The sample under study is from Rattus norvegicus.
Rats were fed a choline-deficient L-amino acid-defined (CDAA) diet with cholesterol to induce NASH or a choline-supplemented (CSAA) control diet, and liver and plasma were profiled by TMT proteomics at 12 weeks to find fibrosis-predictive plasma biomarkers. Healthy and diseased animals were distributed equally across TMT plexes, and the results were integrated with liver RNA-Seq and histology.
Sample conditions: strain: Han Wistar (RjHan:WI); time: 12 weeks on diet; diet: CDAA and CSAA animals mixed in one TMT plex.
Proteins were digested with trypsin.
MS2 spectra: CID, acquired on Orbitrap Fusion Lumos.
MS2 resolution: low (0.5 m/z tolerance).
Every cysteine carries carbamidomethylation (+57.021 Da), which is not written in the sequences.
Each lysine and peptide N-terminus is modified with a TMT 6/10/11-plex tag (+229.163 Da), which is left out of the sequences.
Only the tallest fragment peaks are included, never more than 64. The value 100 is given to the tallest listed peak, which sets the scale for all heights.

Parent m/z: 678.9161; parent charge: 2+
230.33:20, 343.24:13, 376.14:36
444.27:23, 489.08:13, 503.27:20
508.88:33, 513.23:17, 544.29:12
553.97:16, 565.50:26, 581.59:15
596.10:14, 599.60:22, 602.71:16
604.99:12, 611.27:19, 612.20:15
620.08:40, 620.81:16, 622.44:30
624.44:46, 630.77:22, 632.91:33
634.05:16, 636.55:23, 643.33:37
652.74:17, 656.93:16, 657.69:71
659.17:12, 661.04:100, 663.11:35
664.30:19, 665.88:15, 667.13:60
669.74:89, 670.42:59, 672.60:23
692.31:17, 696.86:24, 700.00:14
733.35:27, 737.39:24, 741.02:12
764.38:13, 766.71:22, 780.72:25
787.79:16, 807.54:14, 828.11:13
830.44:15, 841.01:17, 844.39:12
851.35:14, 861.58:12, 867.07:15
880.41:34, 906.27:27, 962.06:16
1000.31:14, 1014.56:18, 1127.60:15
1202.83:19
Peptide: YLNLFTK (highly likely); or LYNLFTK (less likely)
Modified residues: only the fixed ones
Molecular formula: C60[13C]8H107N11[15N]2O15
Monoisotopic mass: 1355.8219 Da
Precursor mass error: -3.1 ppm
Matched intensity: 20%
Bond coverage: 5 of 6
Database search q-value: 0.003
Protein's organism: Rattus norvegicus
Order not fixed by the main ion series: Y1-L2
Fragment ions for the first candidate: y1 = 376.14 | b3 = 620.08 | y3 = 624.44 | p-H2O^2 = 669.74 | b4 = 733.35 | y4 = 737.39 | y5 = 851.35 | b5 = 880.41